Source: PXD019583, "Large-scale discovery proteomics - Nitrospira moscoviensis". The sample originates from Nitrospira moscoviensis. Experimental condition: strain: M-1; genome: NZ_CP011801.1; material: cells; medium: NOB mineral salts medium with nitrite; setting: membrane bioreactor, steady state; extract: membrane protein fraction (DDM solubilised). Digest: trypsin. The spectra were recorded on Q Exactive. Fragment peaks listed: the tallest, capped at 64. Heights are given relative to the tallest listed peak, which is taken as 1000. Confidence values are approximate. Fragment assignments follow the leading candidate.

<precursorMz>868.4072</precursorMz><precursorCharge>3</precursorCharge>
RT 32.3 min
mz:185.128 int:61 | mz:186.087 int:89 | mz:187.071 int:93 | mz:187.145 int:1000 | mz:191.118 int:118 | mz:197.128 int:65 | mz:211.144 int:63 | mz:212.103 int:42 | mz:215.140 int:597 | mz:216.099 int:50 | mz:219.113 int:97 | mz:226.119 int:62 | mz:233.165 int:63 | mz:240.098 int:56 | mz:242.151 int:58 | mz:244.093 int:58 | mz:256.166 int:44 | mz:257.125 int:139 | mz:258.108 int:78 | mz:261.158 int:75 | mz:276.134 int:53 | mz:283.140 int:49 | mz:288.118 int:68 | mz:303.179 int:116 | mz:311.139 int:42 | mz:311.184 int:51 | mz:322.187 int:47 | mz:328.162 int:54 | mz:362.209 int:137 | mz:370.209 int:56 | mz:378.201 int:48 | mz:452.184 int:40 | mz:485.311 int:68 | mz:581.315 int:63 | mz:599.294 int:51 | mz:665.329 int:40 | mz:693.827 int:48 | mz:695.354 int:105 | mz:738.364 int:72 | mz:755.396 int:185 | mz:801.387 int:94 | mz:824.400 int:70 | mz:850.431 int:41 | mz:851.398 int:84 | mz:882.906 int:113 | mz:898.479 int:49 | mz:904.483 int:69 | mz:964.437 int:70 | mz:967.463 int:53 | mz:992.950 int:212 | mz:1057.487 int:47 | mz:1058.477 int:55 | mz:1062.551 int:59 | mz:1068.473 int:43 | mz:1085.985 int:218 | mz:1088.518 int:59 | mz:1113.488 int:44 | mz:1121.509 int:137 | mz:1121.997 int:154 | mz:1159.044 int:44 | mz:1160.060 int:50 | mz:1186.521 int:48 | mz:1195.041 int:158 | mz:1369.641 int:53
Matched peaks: 322.187 [y2], 755.396 [y5], 378.201 [y5++], 665.329 [y10++], 693.827 [y11++], 801.387 [y13++], 882.906 [y14++], 964.437 [y15++], 992.950 [y16++], 1057.487 [y17++], 1085.985 [y18++], 1121.509 [y19++], 1195.041 [y20++], 215.140 [b2], 362.209 [b3], 738.364 [y5-NH3], 1068.473 [y8-NH3], 1369.641 [y11-NH3], 1186.521 [y20-NH3++], 197.128 [b2-H2O], 187.145 [a2], 187.071 [int. GE], 191.118 [int. FA-CO], 216.099 [int. TN], 219.113 [int. FA], 240.098 [int. AGE-H2O], 244.093 [int. GEG], 258.108 [int. AGE], 276.134 [int. FQ], 311.139 [int. YF]
Best hit: TLFAGEGYYTNGPFQSDNRYFR
ID confidence: 0.99
Chemical formula: C119H163N31O36; Explained intensity: 64%; Backbone bonds with an ion: 12 of 21; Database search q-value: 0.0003; Source protein: Putative TonB-dependent receptor (NITMOv2_0566, A0A0K2G8T2); Position in protein: 199-220; Species: Nitrospira moscoviensis; Order not shown by the fragments: T1-L2, T10-N11, P13-D17, N18-Y20, F21-R22